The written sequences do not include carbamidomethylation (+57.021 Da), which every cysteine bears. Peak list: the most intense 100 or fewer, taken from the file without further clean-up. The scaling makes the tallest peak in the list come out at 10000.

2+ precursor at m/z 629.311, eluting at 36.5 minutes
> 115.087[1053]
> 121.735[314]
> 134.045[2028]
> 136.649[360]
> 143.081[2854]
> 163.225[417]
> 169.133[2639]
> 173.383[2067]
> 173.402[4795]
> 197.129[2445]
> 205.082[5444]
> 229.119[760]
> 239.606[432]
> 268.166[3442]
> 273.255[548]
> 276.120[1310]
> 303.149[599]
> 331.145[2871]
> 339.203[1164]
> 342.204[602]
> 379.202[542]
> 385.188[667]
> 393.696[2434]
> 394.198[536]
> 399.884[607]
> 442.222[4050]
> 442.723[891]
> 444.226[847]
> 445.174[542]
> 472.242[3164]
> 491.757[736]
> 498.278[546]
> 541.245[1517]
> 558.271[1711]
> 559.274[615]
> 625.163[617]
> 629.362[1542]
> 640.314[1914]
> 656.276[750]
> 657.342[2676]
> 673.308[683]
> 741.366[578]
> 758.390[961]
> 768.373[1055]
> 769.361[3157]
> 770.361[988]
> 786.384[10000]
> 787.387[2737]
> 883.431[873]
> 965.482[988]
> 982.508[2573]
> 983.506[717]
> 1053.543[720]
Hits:
  CGILNVEPVAAD [0.99]
PTMs: only the fixed ones
Calculated monoisotopic mass: 1256.6071 Da
Matched intensity: 72%
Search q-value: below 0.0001
Measured neutral mass: 1256.607 Da
Cleavage: one end was not made by the enzyme
Stretches of unproven order: C1-I3
Peaks accounted for: 134.045 is y1, 205.082 is y2, 276.120 is y3, 472.242 is y5, 331.145 is b3, 444.226 is b4, 558.271 is b5, 657.342 is b6, 786.384 is b7, 883.431 is b8, 982.508 is b9, 1053.543 is b10, 541.245 is b5-NH3, 640.314 is b6-NH3, 768.373 is b7-H2O, 769.361 is b7-NH3, 965.482 is b9-NH3, 303.149 is a3, 758.390 is a7, 115.087 is int(AA-CO), 143.081 is int(AA), 169.133 is int(PV-CO), 197.129 is int(PV), 229.119 is int(VE), 268.166 is int(PVA), 339.203 is int(PVAA), 559.274 is b5 isotope, 770.361 is b7-NH3 isotope, 787.387 is b7 isotope, 983.506 is b9 isotope

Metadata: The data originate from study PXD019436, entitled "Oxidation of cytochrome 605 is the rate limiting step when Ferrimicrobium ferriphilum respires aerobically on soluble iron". Organism: Ferrimicrobium acidiphilum DSM 19497. The study asks which respiratory proteins let the acidophilic actinobacterium Ferrimicrobium acidiphilum oxidise extracellular ferrous iron, combining in situ absorbance kinetics on intact cells with genomic and proteomic analysis. For the proteome, a single cell pellet was digested and fractionated offline into 12 fractions, each analysed by LC-MS/MS. Sample conditions: run type: fraction series; strain: DSM 19497; material: cells; fraction: basic reverse phase fraction 06. Enzyme used for proteolysis: trypsin. Fragmentation: HCD; instrument: Orbitrap Fusion.